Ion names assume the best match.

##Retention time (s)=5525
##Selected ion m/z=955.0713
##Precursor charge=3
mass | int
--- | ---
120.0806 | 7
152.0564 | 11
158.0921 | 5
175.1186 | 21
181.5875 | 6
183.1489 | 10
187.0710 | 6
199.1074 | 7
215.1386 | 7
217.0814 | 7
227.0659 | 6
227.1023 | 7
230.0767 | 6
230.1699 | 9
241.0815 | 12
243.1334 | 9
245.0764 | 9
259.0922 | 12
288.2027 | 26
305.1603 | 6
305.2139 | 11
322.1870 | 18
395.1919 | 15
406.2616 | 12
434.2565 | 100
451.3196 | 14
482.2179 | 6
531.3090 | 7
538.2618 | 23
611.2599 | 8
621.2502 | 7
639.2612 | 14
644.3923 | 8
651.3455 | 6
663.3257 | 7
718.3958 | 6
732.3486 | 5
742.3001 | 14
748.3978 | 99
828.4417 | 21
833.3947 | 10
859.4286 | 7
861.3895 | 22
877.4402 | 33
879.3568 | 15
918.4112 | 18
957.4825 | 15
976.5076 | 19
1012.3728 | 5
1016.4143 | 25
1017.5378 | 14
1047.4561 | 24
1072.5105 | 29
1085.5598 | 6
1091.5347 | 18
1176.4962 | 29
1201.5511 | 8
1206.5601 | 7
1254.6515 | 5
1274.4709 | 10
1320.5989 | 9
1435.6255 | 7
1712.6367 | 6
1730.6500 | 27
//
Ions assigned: y1 at 175.12 | y2 at 322.19 | y4 at 538.26 | y5 at 651.35 | y6 at 748.40 | y7 at 877.44 | y8 at 976.51 | y9 at 1091.53 | y10 at 1206.56 | y11 at 1320.60 | y12 at 1435.63 | b1 at 434.26 | b2 at 531.31 | b3 at 644.39 | y1-NH3 at 158.09 | y2-NH3 at 305.16 | y7-H2O at 859.43 | b5-H3PO4 at 828.44 | b6-H3PO4 at 957.48 | b7-H3PO4 at 1072.51 | b8-H3PO4 at 1201.55 | a1 at 406.26 | int. EP-CO at 199.11 | int. SE at 217.08 | int. DE-H2O at 227.07 | int. EP at 227.10 | int. DN at 230.08 | int. EE-H2O at 241.08 | int. DE at 245.08 | int. EE at 259.09 | Imm-F at 120.08 | tag ion at 305.21
Proposed sequence: [+304.2071]-EPLS[+79.9663]DEDEEDNDDVEPISEFR (99%)
Calculated monoisotopic mass: 2862.1929 Da
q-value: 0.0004
Residues whose order the peaks leave open: S4-E9, S18-E19

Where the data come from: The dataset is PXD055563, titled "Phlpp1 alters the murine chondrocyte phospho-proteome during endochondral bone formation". The sample was taken from Mus musculus. Recorded for this sample: material: chondrocytes; extract: phosphopeptide enriched (Fe-NTA); fraction: 07. Digestion protease: trypsin. Spectrometer: Orbitrap Fusion Lumos.